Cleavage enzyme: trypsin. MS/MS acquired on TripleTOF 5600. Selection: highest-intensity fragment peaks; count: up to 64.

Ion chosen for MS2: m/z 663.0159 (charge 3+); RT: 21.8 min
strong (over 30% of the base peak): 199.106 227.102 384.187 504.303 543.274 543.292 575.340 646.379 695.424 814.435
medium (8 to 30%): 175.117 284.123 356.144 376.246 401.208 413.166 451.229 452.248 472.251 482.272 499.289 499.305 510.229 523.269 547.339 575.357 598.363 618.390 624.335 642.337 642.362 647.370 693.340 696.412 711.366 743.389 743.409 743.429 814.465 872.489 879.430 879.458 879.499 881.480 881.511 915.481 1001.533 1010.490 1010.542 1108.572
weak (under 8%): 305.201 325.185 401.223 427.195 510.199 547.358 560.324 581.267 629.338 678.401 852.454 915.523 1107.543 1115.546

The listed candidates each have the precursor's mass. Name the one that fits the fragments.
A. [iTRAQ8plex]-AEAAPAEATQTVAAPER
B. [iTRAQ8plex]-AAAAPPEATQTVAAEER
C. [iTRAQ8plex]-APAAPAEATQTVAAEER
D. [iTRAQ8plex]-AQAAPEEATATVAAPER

Option: D; peptide: [iTRAQ8plex]-AQAAPEEATATVAAPER. Matched ions (b and y): 8 for A, 2 for B, 2 for C and 15 for D.

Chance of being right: 99%
Assigned peaks:
  175.117 y1
  199.106 int. PE-CO
  227.102 int. PE
  356.144 int. PEE
  376.246 b1
  384.187 y3-NH3
  401.208 y3
  472.251 y4
  504.303 b2
  543.292 y5
  547.358 a3
  575.340 b3
  624.335 y6-H2O
  642.362 y6
  646.379 b4
  743.409 y7
  743.429 b5
  814.435 y8
  872.489 b6
  915.481 y9
  1001.533 b7
  1115.546 y11